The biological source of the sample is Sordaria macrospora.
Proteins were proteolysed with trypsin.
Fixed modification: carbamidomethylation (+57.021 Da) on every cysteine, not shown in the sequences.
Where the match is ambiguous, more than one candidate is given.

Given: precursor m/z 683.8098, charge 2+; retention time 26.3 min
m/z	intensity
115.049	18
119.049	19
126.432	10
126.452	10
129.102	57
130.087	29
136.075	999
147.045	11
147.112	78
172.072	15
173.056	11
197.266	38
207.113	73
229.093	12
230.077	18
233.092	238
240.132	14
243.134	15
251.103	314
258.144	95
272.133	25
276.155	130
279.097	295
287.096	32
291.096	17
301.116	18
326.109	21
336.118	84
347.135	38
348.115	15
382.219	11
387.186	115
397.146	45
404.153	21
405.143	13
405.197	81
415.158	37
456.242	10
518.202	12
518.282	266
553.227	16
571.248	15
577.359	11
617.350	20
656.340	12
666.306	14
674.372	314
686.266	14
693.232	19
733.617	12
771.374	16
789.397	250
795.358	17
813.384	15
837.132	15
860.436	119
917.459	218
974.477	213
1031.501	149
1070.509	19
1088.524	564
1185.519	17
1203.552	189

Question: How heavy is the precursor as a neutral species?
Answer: The neutral mass is 1365.605 Da, from (m/z − 1.00728) × 2.

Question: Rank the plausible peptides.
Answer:
1. YDGGGGADGVLEEK - near certain

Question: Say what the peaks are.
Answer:
136.075: imm(Y)
1088.524: y12
674.372: y6
251.103: a2
279.097: b2
518.282: y4
789.397: y7
917.459: y9
974.477: y10
1203.552: y13
1031.501: y11
276.155: y2
860.436: y8
387.186: y3-H2O
258.144: y2-H2O
336.118: b3
405.197: y3
147.112: y1
129.102: y1-H2O
287.096: DGGG internal
130.087: y1-NH3
617.350: y5
1070.509: y12-H2O
301.116: GGAD internal
230.077: DGG internal
115.049: GG internal
243.134: LE internal
172.072: GGG internal
229.093: GGGG internal
173.056: DG internal

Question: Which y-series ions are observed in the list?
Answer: y1, y2, y3, y4, y5, y6, y7, y8, y9, y10, y11, y12 and y13.

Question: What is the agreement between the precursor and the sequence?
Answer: Expected m/z 683.8097; deviation +0.2 ppm.

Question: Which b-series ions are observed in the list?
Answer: b2 and b3.

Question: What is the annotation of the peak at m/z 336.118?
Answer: It is b3 at m/z 336.118: the first 3 residues (YDG), charge 1+.